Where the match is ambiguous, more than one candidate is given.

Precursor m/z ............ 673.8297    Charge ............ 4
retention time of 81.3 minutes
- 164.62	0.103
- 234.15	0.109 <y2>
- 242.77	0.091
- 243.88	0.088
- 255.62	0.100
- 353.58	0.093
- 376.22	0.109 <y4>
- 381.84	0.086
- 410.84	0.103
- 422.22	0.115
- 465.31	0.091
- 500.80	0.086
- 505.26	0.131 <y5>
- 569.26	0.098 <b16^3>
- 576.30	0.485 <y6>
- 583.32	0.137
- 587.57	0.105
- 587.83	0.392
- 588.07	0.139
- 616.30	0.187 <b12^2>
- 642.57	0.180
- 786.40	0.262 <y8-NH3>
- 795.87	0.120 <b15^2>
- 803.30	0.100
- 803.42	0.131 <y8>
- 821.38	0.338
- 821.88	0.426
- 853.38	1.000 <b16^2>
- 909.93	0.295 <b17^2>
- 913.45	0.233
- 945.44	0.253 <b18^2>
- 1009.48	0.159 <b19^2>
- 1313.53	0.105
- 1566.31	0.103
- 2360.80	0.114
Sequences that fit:
* TM(ox)GGGGRSRQVQPMMDLAQVAEAASK (85%)
* none of these (15%)
Modified residues: oxidation on M2 | Chemical formula: C108H186N36O38S3 | Explained intensity: 50% | Bond coverage: 10 of 25 | Organism: Trichoplusia ni | Precursor neutral mass: 2691.290 Da

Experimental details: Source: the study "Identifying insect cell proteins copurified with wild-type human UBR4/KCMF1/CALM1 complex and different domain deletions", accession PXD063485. Biological source: Trichoplusia ni. Recorded for this sample: strain: High Five cells; material: purified recombinant human UBR4/KCMF1/CALM1 complex with copurified insect proteins; extract: HisTrap affinity and size-exclusion purification. Proteins were subjected to digestion with trypsin. Data were collected with HCD fragmentation on Orbitrap Exploris 480.